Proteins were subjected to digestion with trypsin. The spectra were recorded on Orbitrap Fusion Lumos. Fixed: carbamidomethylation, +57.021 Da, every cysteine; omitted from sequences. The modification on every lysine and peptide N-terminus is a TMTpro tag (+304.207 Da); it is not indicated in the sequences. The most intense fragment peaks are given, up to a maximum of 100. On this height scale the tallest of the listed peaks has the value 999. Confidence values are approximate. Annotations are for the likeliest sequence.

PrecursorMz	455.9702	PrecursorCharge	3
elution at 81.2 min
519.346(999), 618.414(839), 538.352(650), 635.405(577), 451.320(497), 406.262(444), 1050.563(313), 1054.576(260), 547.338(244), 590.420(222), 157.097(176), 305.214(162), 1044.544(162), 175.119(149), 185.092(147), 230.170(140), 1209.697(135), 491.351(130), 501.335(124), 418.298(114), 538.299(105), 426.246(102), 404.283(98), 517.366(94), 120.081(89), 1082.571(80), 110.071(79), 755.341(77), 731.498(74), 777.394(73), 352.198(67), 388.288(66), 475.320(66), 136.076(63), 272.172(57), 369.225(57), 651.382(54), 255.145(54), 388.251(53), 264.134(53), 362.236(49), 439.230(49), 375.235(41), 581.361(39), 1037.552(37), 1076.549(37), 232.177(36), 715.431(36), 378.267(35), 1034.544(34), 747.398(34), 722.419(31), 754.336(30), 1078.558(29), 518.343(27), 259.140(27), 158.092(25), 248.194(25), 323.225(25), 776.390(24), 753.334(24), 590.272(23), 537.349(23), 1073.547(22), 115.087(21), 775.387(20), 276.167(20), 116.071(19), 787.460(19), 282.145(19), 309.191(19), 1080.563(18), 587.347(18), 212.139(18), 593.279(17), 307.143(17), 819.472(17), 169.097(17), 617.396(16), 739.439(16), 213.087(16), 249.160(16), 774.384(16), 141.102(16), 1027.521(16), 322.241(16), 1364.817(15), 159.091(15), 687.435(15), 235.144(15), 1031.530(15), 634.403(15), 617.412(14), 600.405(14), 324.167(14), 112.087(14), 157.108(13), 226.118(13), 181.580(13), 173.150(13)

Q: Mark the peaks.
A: 157.097 (int(PS-CO)) | 185.092 (int(PS)) | 305.214 (cleaved tag) | 378.267 (a1) | 406.262 (b1) | 451.320 (y1) | 491.351 (a2) | 501.335 (b2-H2O) | 519.346 (b2) | 538.352 (y2) | 590.420 (a3) | 600.405 (b3-H2O) | 617.396 (y3-H2O) | 618.414 (b3) | 635.405 (y3) | 731.498 (b4)

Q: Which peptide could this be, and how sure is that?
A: TLVIPSK
Chance of being right: 98%

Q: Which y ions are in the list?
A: y1, y2 and y3.

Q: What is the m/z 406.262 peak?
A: That peak, m/z 406.262, is b1: the first residue (T), charge 1+.

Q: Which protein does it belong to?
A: Inner nuclear membrane protein Man1 (Lemd3, Q9WU40), residues 767 to 773.